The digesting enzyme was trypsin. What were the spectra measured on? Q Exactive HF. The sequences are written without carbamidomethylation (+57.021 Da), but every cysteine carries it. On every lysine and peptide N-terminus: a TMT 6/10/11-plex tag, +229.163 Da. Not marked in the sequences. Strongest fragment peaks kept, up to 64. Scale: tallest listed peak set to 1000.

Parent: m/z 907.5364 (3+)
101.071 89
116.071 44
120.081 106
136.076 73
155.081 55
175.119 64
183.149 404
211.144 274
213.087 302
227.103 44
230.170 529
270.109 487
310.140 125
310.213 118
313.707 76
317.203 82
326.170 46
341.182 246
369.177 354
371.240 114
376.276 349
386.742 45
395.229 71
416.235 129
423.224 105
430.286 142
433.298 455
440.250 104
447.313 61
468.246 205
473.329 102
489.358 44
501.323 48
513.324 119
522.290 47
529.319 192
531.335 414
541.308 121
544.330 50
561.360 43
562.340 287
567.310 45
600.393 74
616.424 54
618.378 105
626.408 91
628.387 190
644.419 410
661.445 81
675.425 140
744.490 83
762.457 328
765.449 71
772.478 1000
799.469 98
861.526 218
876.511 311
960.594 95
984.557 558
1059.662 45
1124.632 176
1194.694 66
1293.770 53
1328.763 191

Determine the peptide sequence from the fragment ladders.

Taking the precursor at m/z 907.5364 with its charge of 3+, we get a neutral mass of 2719.587 Da.

y series from the C-terminal end, starting value H2O + H+ (19.018):
y1 376.276: +357.258 = K(+229.16)
y2 433.298: +57.022 = G
y3 562.340: +129.042 = E
y4 675.425: +113.085 = L/I
y5 762.457: +87.032 = S
y6 861.526: +99.069 = V
y7 960.594: +99.068 = V
y8 1059.662: +99.068 = V
y? 1328.763: +269.101 = an unassigned stretch
Remainder from the last y ion to MH+: 1391.83 = an unassigned stretch

b series, read from the N-terminus, starting from a proton (1.007):
b1 317.203: +316.196 = S with the terminal +229.16
b2 430.286: +113.083 = L/I
b3 531.335: +101.049 = T
b4 644.419: +113.084 = L/I
b5 772.478: +128.059 = Q
b7 984.557: +212.079 = a gap, perhaps D + P
b9 1194.694: +210.137 = a gap, perhaps L/I + P
b10 1293.770: +99.076 = V

Given the precursor mass, the b ion at 1293.770 and the y ion at 1328.763 break bonds that are 99.07 apart: V

Together the steps give SLTLQ<gap 212.079><gap 210.137>VV<gap 269.101>VVVSLEGK, with each open stretch written as its mass. I and L are not distinguished.

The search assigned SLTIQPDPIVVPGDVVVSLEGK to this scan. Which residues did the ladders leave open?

PD accounts for the 212.079 gap (calc. 212.080).
PI accounts for the 210.137 gap (calc. 210.137).
PGD accounts for the 269.101 gap (calc. 269.101).
Peptide mass: 2719.578 Da (calculated).

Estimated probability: 99%
Marked peaks:
376.276 → y1
433.298 → y2
562.340 → y3
675.425 → y4
762.457 → y5
861.526 → y6
960.594 → y7
1059.662 → y8
1328.763 → y11
317.203 → b1
430.286 → b2
531.335 → b3
644.419 → b4
772.478 → b5
984.557 → b7
1194.694 → b9
1293.770 → b10
544.330 → y3-H2O
513.324 → b3-H2O
626.408 → b4-H2O
616.424 → a4
155.081 → internal PG
183.149 → internal PI-CO
211.144 → internal PI
213.087 → internal PD
270.109 → internal PGD
310.140 → internal PDP
310.213 → internal PIV
326.170 → internal DPI
369.177 → internal VPGD
423.224 → internal PDPI
440.250 → internal TIQP
468.246 → internal PGDVV
522.290 → internal PDPIV
101.071 → imm(Q)
230.170 → whole tag